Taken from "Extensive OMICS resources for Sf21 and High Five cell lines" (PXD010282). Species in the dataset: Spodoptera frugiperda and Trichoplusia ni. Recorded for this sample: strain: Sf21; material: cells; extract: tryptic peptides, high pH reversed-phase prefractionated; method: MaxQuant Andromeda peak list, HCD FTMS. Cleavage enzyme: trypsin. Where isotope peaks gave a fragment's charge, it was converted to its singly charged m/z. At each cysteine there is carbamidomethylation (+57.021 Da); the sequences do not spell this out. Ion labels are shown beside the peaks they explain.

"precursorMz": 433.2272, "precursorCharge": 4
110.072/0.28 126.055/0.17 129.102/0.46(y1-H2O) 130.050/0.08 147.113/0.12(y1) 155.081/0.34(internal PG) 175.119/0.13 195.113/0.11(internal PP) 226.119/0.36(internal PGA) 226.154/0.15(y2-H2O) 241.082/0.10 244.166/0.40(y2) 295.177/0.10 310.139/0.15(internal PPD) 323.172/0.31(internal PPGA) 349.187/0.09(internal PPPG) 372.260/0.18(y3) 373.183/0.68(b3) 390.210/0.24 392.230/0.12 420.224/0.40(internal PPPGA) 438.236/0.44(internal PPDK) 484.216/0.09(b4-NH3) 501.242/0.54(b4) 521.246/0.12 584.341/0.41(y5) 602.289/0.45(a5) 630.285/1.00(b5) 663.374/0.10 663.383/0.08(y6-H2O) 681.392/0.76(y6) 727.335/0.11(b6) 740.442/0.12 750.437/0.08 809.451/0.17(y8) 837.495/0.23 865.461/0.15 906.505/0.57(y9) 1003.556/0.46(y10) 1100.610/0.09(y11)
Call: RTDQEPPPGAPPDKPK
ID confidence: near certain
Close rivals: nothing close
Formula: C75H120N22O25; Precursor error: +0.1 ppm; Share of listed intensity explained: 82%; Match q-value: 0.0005; Neutral mass: 1728.880 Da; Order not shown by the fragments: R1-D3, G9-A10, P12-D13